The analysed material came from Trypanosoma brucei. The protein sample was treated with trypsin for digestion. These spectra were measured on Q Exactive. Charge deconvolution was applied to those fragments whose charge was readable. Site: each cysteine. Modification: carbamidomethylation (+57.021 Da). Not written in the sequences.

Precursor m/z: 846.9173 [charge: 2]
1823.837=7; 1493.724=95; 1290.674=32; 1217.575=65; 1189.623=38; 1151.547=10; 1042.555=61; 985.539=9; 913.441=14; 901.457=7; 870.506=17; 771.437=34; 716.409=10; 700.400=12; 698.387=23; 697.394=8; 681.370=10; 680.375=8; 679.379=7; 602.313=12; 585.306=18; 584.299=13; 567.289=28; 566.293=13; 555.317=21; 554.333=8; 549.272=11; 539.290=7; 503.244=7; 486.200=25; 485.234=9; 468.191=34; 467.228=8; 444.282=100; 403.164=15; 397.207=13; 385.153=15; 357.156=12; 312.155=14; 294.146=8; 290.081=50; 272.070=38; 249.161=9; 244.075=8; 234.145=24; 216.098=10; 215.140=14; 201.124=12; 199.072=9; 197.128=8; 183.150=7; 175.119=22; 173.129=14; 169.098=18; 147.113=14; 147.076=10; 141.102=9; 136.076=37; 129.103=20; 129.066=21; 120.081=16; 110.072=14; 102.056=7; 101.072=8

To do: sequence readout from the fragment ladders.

The precursor appears at m/z 846.9173 with charge 2+; its neutral mass is 1691.820 Da.

From the C-terminus, the y series, with water plus one proton (19.018) as its origin:
y1 147.113: +128.095 = K
y2 234.145: +87.032 = S
y4 444.282: +210.137 = a gap, perhaps L/I + P
y6 700.400: +256.118 = maybe Q + Q
y7 771.437: +71.037 = A
y8 870.506: +99.069 = V
y9 985.539: +115.033 = D
y10 1042.555: +57.016 = G
y11 1189.623: +147.068 = F
y12 1290.674: +101.051 = T
Last y -> MH+ (whole peptide): 402.15 = a stretch of undetermined residues

The b ions, taken from the N-terminus, build up from a proton (1.007):
b2 290.081: +289.074 = a gap, perhaps C(+57.02) + E
b3 403.164: +113.083 = L/I

What the steps support is <gap 289.074>LTFGDVA<gap 256.118><gap 210.137>SK; they leave the rest open. Read L as L or I.

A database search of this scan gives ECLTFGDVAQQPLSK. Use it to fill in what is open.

EC[Carbamidomethyl] accounts for the 289.074 gap (calc. 289.073).
QQ accounts for the 256.118 gap (calc. 256.117).
PL accounts for the 210.137 gap (calc. 210.137).
Peptide mass: 1691.819 Da (calculated).

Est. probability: 0.99
Peak assignments:
* 444.282 = y4
* 1042.555 = y10
* 290.081 = b2
* 272.070 = b2-H2O
* 1189.623 = y11
* 771.437 = y7
* 1290.674 = y12
* 486.200 = b4-H2O
* 234.145 = y2
* 555.317 = y5-NH3
* 129.103 = y1-H2O
* 870.506 = y8
* 120.081 = Imm-F
* 403.164 = b3
* 385.153 = b3-H2O
* 215.140 = internal LT
* 173.129 = internal LS-CO
* 147.113 = y1
* 700.400 = y6
* 201.124 = internal LS
* 985.539 = y9
* 101.072 = Imm-Q
* 554.333 = y5-H2O
* 197.128 = internal LT-H2O
* 102.056 = a1